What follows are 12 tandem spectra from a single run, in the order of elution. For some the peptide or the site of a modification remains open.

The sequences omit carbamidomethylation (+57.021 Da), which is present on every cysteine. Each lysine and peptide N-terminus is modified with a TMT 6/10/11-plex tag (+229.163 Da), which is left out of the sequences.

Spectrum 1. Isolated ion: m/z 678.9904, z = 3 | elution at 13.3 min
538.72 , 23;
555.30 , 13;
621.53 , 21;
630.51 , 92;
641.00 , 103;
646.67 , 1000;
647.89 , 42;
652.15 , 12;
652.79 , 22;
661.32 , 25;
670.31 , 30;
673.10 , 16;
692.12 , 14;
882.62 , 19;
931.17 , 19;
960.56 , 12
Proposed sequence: QNT[Phospho]REHPSTANTVDR
ID confidence: very weak
Matched peaks: 646.67 -> p-H3PO4^3, 630.51 -> b8^2, 621.53 -> b8-H2O^2, 555.30 -> b3-H3PO4, 960.56 -> y9

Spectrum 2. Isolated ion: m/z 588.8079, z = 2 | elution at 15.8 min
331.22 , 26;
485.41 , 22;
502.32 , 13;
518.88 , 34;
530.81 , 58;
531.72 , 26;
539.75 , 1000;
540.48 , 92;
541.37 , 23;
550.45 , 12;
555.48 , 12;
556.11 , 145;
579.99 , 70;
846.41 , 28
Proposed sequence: TPPS[Phospho]PGRR
ID confidence: weak
Also possible: T[Phospho]PPSPGRR - very weak
The doubt is over which residue is modified.
Matched peaks (first sequence): 539.75 -> p-H3PO4^2, 579.99 -> p-H2O^2, 485.41 -> y4

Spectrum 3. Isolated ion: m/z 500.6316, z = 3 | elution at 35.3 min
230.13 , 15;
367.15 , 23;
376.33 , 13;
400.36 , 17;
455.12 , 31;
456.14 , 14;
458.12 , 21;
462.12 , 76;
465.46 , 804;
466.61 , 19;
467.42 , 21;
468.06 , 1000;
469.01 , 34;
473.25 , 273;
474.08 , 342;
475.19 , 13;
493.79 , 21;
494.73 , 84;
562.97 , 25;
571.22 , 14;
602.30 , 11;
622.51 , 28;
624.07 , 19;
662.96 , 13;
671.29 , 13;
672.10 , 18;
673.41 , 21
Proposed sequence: SSS[Phospho]PVKK
ID confidence: very weak
Also possible: S[Phospho]SSPVKK - very weak; SS[Phospho]SPVKK - very weak
The doubt is over which residue is modified.
Matched peaks (first sequence): 468.06 -> p-H3PO4^3, 465.46 -> y4^2, 473.25 -> b3-H3PO4, 494.73 -> p-H2O^3, 562.97 -> b6^2

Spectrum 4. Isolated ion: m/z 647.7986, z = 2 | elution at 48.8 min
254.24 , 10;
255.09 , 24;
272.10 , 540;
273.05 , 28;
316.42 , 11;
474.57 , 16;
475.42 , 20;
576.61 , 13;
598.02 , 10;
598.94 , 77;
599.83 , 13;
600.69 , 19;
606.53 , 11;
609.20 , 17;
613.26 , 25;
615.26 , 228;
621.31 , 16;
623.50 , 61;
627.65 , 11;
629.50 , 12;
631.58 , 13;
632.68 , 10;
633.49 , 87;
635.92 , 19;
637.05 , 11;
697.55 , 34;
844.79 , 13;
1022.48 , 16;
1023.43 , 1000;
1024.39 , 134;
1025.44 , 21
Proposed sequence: unassigned

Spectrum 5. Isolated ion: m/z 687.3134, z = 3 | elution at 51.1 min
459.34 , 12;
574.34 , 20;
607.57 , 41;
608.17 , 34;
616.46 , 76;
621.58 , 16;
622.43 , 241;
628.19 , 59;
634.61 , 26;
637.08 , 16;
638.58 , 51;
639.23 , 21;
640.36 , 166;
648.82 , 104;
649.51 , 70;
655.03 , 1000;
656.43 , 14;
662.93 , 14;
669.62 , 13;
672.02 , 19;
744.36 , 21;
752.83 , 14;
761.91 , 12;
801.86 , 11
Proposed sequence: not identified

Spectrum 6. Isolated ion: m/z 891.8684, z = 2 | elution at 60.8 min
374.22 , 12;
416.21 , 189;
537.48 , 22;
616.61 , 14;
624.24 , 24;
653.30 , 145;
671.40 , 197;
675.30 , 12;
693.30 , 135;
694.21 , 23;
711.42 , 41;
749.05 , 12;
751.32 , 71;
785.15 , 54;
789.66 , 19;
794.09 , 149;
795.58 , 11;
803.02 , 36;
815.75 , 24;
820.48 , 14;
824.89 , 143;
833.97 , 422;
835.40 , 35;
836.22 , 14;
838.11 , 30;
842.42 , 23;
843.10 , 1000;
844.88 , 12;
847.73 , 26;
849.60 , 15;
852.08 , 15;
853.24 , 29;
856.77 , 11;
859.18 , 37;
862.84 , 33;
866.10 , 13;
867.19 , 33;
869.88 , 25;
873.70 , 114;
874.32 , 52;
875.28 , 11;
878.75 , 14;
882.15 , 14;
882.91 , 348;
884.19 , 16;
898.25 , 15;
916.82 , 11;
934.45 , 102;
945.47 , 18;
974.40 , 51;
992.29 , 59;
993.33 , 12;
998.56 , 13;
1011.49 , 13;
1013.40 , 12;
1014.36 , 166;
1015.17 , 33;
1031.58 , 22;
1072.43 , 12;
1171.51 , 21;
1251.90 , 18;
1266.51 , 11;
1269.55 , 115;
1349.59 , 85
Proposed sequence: SGYSSPGS[Phospho]PGT[Phospho]PGSR
ID confidence: weak
Also possible: SGYSS[Phospho]PGSPGT[Phospho]PGSR - very weak; SGYSS[Phospho]PGS[Phospho]PGTPGSR - very weak
The doubt is over which residue is modified.
Protein: Microtubule-associated protein tau (Mapt, P10637)
Matched peaks (first sequence): 843.10 -> p-H3PO4^2, 882.91 -> p-H2O^2, 416.21 -> y4, 1014.36 -> b8-H2O, 653.30 -> y7-H3PO4, 693.30 -> b5-H2O, 1269.55 -> b11-H3PO4, 934.45 -> b8-H3PO4, 1349.59 -> b11-H2O, 751.32 -> y7, 974.40 -> y10-H3PO4, 711.42 -> b5, 1015.17 -> b8-H2O+i, 624.24 -> b4, 694.21 -> b5-H2O+i, 537.48 -> b3, 1031.58 -> b9-H3PO4

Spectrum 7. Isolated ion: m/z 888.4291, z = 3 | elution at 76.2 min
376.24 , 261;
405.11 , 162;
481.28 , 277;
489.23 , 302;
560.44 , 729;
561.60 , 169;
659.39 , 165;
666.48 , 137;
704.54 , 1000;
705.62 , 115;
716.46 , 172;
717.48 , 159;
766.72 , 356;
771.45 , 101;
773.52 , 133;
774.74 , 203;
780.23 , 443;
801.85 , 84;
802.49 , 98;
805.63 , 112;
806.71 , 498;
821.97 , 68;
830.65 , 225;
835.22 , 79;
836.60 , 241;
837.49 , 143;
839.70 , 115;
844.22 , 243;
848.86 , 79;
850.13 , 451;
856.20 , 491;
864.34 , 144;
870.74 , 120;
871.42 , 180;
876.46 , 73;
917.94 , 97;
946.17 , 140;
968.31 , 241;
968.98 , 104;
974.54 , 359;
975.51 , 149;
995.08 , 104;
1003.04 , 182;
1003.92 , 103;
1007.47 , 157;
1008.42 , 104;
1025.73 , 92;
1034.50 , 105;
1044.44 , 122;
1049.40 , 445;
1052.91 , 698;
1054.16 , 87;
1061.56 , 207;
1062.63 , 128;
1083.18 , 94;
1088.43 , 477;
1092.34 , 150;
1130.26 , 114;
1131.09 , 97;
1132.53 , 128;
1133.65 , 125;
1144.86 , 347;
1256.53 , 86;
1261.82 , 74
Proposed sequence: NHPGSDTS[Phospho]PEAEASSGGGGVALK
ID confidence: moderate
Also possible: NHPGSDT[Phospho]SPEAEASSGGGGVALK - very weak; NHPGS[Phospho]DTSPEAEASSGGGGVALK - very weak
The doubt is over which residue is modified.
Protein: Large neutral amino acids transporter small subunit 2 (Slc7a8, Q9QXW9)
Matched peaks (first sequence): 560.44 -> y3, 1052.91 -> b20^2, 856.20 -> p-H3PO4^3, 1088.43 -> b21^2 or b8-NH3, 780.23 -> y15^2, 974.54 -> y9, 766.72 -> b12^2, 1144.86 -> b22^2, 489.23 -> y2, 481.28 -> b2, 376.24 -> y1, 830.65 -> y7, 1061.56 -> y10, 1003.04 -> b19^2, 716.46 -> y5, 561.60 -> y3+i, 659.39 -> y4, 1007.47 -> b8-H3PO4, 975.51 -> y9+i, 946.17 -> b17^2, 666.48 -> b10^2, 773.52 -> y6, 1062.63 -> y10+i, 1132.53 -> y11, 1008.42 -> b8-H3PO4+i, 801.85 -> b13^2, 1261.82 -> y12

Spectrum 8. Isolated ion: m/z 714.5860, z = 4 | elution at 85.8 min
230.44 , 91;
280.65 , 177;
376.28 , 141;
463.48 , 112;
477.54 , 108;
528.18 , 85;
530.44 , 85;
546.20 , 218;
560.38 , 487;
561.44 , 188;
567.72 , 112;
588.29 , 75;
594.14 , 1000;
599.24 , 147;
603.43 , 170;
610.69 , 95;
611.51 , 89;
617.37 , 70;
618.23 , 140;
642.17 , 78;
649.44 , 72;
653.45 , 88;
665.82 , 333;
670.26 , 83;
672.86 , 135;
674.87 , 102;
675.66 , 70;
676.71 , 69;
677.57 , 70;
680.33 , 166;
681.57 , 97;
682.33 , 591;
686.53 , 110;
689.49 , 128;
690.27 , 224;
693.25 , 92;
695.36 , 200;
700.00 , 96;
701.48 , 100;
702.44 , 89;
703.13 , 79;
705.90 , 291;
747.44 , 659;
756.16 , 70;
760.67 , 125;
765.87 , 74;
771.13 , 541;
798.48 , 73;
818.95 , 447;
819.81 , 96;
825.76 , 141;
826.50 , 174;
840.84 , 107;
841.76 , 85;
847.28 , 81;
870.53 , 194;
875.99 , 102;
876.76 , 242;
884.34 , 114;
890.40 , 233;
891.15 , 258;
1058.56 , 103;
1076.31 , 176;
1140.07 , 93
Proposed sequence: unassigned

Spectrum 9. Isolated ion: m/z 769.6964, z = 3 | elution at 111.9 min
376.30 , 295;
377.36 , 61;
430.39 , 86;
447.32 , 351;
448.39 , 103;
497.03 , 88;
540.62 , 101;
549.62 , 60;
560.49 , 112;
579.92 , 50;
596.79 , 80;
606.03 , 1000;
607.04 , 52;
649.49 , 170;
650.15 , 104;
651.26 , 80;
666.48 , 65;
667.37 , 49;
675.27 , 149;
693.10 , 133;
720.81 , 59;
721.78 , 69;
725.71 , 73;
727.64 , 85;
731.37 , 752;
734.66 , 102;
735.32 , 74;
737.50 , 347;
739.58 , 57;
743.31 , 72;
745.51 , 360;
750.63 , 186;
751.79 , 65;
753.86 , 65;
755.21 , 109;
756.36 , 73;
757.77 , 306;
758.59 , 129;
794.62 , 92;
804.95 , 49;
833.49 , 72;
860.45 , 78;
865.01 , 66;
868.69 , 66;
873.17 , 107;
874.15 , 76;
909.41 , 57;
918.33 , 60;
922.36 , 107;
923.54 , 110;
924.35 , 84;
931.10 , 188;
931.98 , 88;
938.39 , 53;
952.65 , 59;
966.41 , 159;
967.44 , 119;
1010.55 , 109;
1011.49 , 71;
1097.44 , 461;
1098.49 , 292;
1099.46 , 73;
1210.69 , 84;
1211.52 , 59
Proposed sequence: DSFSQESSPSS[Phospho]PSDLAK
ID confidence: moderate
Also possible: DSFSQESSPSSPS[Phospho]DLAK - very weak; DSFSQESSPS[Phospho]SPSDLAK - very weak
The doubt is over which residue is modified.
Protein: Protein piccolo (Pclo, Q9QYX7)
Matched peaks (first sequence): 606.03 -> y9^2, 1097.44 -> b8, 745.51 -> y5-NH3, 447.32 -> y2, 737.50 -> p-H3PO4^3, 757.77 -> y12^2, 376.30 -> y1, 1098.49 -> b8+i, 931.10 -> b15^2, 649.49 -> y10^2, 966.41 -> b16^2, 675.27 -> y4, 693.10 -> y11^2, 560.49 -> y3, 923.54 -> b6, 1010.55 -> b7, 448.39 -> y2+i, 430.39 -> y6^2 or y2-NH3, 1210.69 -> y9, 596.79 -> y9-H2O^2, 1011.49 -> b7+i, 865.01 -> y14^2, 666.48 -> b4, 377.36 -> y1+i, 1211.52 -> y9+i, 938.39 -> y15^2

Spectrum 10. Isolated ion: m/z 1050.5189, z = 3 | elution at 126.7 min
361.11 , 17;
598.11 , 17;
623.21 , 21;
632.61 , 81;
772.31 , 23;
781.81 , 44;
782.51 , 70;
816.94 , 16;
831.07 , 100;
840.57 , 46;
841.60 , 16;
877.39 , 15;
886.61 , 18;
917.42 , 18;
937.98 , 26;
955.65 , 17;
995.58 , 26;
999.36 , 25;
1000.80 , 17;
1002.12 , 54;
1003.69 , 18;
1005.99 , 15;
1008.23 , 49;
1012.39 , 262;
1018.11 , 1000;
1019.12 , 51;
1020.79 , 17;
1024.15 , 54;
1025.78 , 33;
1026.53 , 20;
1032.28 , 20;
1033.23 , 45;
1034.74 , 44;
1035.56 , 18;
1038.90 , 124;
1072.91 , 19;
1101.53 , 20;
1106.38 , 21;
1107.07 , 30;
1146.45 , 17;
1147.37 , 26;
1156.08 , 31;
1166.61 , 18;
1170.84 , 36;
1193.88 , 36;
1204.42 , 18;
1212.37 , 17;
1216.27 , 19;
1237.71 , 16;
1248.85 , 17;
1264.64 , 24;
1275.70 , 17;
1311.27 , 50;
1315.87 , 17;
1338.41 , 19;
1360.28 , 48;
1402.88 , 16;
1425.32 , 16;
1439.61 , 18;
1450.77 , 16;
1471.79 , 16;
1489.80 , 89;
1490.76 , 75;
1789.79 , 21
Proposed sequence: MAPTPIPTRS[Phospho]PSDSSTASTPIAEQIER
ID confidence: moderate
Also possible: MAPTPIPTRSPS[Phospho]DSSTASTPIAEQIER - very weak; MAPTPIPT[Phospho]RSPSDSSTASTPIAEQIER - very weak
The doubt is over which residue is modified.
Protein: Drebrin (Dbn1, Q9QXS6)
Matched peaks (first sequence): 1018.11 -> p-H3PO4^3, 1038.90 -> b8 or b18-H2O^2, 831.07 -> b13^2, 1489.80 -> y14, 632.61 -> b10-H3PO4^2, 1490.76 -> y14+i, 1402.88 -> y13

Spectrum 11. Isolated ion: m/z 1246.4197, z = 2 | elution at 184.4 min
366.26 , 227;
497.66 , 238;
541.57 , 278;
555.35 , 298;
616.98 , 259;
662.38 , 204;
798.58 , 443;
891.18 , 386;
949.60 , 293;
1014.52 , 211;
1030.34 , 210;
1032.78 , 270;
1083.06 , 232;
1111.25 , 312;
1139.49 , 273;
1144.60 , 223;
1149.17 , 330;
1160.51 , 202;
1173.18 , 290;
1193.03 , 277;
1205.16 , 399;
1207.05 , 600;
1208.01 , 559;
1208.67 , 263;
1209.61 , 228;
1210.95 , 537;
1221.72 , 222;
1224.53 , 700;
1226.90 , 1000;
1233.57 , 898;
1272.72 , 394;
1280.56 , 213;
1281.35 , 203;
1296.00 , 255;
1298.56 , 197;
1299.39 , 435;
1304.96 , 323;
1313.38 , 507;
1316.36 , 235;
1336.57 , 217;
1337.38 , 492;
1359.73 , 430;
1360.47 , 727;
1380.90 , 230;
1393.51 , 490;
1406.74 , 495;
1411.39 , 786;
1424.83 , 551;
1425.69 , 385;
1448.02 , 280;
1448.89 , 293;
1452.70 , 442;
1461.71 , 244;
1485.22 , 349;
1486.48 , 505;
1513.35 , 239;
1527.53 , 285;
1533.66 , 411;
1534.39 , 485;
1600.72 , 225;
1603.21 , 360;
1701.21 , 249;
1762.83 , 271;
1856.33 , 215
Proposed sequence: none found

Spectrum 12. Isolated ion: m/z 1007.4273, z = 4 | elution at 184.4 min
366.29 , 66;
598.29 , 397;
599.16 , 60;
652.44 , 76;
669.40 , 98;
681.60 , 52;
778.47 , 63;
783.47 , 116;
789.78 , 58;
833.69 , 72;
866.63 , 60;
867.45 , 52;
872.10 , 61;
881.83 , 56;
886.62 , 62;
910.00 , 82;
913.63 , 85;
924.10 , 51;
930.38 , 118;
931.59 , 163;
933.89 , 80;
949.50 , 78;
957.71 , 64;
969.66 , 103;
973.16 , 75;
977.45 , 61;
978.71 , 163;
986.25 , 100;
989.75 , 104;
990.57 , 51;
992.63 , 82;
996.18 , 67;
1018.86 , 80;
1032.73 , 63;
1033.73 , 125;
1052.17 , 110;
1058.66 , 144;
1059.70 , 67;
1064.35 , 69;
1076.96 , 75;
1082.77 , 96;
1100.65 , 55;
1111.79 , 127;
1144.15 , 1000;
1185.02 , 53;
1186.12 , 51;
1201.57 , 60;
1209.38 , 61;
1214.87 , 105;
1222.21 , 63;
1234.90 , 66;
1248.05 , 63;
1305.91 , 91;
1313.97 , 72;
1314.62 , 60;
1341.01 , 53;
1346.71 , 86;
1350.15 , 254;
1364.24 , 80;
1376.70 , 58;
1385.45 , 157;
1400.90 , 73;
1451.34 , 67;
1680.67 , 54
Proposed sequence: none found

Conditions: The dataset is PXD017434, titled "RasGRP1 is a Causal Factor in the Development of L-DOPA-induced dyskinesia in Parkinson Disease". The biological source of the sample is Mus musculus. Recorded for this sample: material: striatum; treatment: L-DOPA; extract: phosphopeptide enrichment (Fe-NTA). Protease used: trypsin. Spectra from Orbitrap Fusion, fragmentation method CID. The fragment scans are low resolution (about ±0.5 m/z).